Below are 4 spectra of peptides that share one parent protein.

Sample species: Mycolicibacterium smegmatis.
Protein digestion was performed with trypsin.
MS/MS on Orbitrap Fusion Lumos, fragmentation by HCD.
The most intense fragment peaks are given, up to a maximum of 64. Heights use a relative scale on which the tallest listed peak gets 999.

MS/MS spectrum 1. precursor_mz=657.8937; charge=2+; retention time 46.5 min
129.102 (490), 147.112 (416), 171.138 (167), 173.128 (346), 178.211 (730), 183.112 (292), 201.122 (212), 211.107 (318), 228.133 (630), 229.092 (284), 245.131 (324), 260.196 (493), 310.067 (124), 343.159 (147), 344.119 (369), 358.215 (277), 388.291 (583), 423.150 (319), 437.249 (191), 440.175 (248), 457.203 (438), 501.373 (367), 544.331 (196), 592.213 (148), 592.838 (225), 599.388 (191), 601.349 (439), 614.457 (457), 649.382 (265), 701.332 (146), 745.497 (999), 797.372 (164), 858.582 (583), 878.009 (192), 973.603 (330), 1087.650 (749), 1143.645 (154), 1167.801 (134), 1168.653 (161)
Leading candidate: LNNDIMLIKLK, probability 0.99
Ion assignments:
129.102 490 y1-H2O
147.112 416 y1
171.138 167 ?
173.128 346 ?
178.211 730 ?
183.112 292 ?
201.122 212 ?
211.107 318 b2-NH3
228.133 630 b2
229.092 284 int. NN
245.131 324 int. IM
260.196 493 y2
310.067 124 ?
343.159 147 int. NDI
344.119 369 int. NND
358.215 277 int. IML
388.291 583 y3
423.150 319 ?
437.249 191 ?
440.175 248 b4-NH3
457.203 438 b4
501.373 367 y4
544.331 196 y9^2
592.213 148 ?
592.838 225 y10-NH3^2
599.388 191 ?
601.349 439 y10^2
614.457 457 y5
649.382 265 prec-NH3^2
701.332 146 b6
745.497 999 y6
797.372 164 ?
858.582 583 y7
878.009 192 ?
973.603 330 y8
1087.650 749 y9
1143.645 154 ?
1167.801 134 ?
1168.653 161 ?

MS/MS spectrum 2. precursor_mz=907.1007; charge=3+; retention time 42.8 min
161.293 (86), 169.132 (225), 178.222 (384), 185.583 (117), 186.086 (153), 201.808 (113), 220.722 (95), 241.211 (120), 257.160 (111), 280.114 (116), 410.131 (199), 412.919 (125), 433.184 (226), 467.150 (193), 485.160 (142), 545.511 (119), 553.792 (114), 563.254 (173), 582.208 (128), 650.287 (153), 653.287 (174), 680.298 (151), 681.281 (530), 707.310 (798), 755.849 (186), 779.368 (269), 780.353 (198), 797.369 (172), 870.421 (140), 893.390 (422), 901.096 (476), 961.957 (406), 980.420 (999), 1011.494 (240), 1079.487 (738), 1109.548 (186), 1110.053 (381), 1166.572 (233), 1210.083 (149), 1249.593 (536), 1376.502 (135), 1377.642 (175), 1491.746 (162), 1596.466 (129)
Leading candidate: QGDSGGPVVC[Carbamidomethyl]SGKLQGIVSWGSGC[Carbamidomethyl]AQK, probability 0.99
Ion assignments:
161.293 86 ?
169.132 225 ?
178.222 384 ?
185.583 117 ?
186.086 153 b2
201.808 113 ?
220.722 95 ?
241.211 120 ?
257.160 111 y2-H2O
280.114 116 ?
410.131 199 ?
412.919 125 ?
433.184 226 int. C[Carbamidomethyl]SGK
467.150 193 ?
485.160 142 b6-NH3
545.511 119 ?
553.792 114 ?
563.254 173 y5
582.208 128 b7-NH3
650.287 153 y6
653.287 174 ?
680.298 151 b8-H2O
681.281 530 b8-NH3
707.310 798 y7
755.849 186 b16-NH3^2
779.368 269 b9-H2O
780.353 198 b9-NH3
797.369 172 b9
870.421 140 ?
893.390 422 y8
901.096 476 prec-H2O^3
961.957 406 y18^2
980.420 999 y9
1011.494 240 y19^2
1079.487 738 y10
1109.548 186 y21^2
1110.053 381 y21^2 13C
1166.572 233 y23^2
1210.083 149 y24^2
1249.593 536 y12
1376.502 135 ?
1377.642 175 y13
1491.746 162 ?
1596.466 129 ?

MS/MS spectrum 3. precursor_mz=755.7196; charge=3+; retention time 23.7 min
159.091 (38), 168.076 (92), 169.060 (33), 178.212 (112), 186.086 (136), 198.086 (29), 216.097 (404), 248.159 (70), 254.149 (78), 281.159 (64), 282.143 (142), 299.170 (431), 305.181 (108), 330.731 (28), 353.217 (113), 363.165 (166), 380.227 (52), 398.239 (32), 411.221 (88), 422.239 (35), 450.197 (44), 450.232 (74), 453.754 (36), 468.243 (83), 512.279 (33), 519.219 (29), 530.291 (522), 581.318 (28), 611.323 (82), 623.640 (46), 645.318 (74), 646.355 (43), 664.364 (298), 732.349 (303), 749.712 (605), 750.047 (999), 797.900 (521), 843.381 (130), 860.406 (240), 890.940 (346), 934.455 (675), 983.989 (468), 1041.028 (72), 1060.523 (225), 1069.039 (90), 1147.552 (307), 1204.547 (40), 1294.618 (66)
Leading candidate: QGIVSWGSGC[Carbamidomethyl]AQKNKPGVYTK, probability 0.99
Ion assignments:
159.091 38 immonium W
168.076 92 b2-H2O
169.060 33 b2-NH3
178.212 112 ?
186.086 136 b2
198.086 29 ?
216.097 404 ?
248.159 70 y2
254.149 78 int. PGV
281.159 64 b3-H2O
282.143 142 b3-NH3
299.170 431 b3
305.181 108 ?
330.731 28 ?
353.217 113 ?
363.165 166 ?
380.227 52 b4-H2O
398.239 32 b4
411.221 88 y3
422.239 35 ?
450.197 44 ?
450.232 74 ?
453.754 36 y8^2
468.243 83 b5-NH3
512.279 33 ?
519.219 29 ?
530.291 522 ?
581.318 28 ?
611.323 82 ?
623.640 46 ?
645.318 74 ?
646.355 43 y6-H2O
664.364 298 y6
732.349 303 ?
749.712 605 prec-H2O^3
750.047 999 prec-NH3^3
797.900 521 y15^2
843.381 130 ?
860.406 240 ?
890.940 346 y16^2
934.455 675 y17^2
983.989 468 y18^2
1041.028 72 ?
1060.523 225 y20-NH3^2
1069.039 90 y20^2
1147.552 307 ?
1204.547 40 ?
1294.618 66 ?

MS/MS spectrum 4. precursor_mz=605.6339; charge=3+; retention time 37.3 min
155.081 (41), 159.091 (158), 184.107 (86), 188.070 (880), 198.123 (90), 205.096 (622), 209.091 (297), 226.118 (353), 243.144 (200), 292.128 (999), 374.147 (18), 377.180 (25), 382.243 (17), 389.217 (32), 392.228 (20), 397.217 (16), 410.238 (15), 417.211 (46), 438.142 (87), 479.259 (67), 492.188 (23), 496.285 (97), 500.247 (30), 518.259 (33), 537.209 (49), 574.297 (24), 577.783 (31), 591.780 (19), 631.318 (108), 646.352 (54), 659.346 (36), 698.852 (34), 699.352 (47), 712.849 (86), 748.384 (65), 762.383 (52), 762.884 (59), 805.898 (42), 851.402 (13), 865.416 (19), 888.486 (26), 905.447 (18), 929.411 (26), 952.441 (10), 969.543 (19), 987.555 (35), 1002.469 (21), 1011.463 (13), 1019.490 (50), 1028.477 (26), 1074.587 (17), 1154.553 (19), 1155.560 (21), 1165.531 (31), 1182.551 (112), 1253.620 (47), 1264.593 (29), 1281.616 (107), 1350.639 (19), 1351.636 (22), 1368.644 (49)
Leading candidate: NKPGVYTKVC[Carbamidomethyl]NYVSW, probability 0.99
Ion assignments:
155.081 41 int. PG
159.091 158 immonium W
184.107 86 ?
188.070 880 ?
198.123 90 ?
205.096 622 y1
209.091 297 ?
226.118 353 b2-NH3
243.144 200 b2
292.128 999 y2
374.147 18 int. VC[Carbamidomethyl]N
377.180 25 int. NYV
382.243 17 int. KPGV
389.217 32 ?
392.228 20 ?
397.217 16 b4
410.238 15 ?
417.211 46 int. PGVY
438.142 87 int. C[Carbamidomethyl]NY
479.259 67 b5-NH3
492.188 23 ?
496.285 97 b5
500.247 30 ?
518.259 33 int. PGVYT
537.209 49 int. VC[Carbamidomethyl]NY
574.297 24 b10^2
577.783 31 ?
591.780 19 ?
631.318 108 b11^2
646.352 54 int. PGVYTK
659.346 36 b6
698.852 34 ?
699.352 47 ?
712.849 86 b12^2
748.384 65 ?
762.383 52 b13^2
762.884 59 b13^2 13C
805.898 42 b14^2
851.402 13 ?
865.416 19 ?
888.486 26 b8
905.447 18 ?
929.411 26 ?
952.441 10 ?
969.543 19 b9-H2O
987.555 35 b9
1002.469 21 ?
1011.463 13 ?
1019.490 50 ?
1028.477 26 ?
1074.587 17 ?
1154.553 19 ?
1155.560 21 ?
1165.531 31 ?
1182.551 112 ?
1253.620 47 ?
1264.593 29 ?
1281.616 107 ?
1350.639 19 ?
1351.636 22 ?
1368.644 49 ?

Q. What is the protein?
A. Serine protease 1 (PRSS1, P00760, Bos taurus).

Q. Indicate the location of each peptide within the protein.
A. LNNDIMLIKLK (104-114), QGDSGGPVVCSGKLQGIVSWGSGCAQK (197-223), QGIVSWGSGCAQKNKPGVYTK (211-231), NKPGVYTKVCNYVSW (224-238).

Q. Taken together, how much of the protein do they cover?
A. They account for 53 of the protein's 246 residues (22%).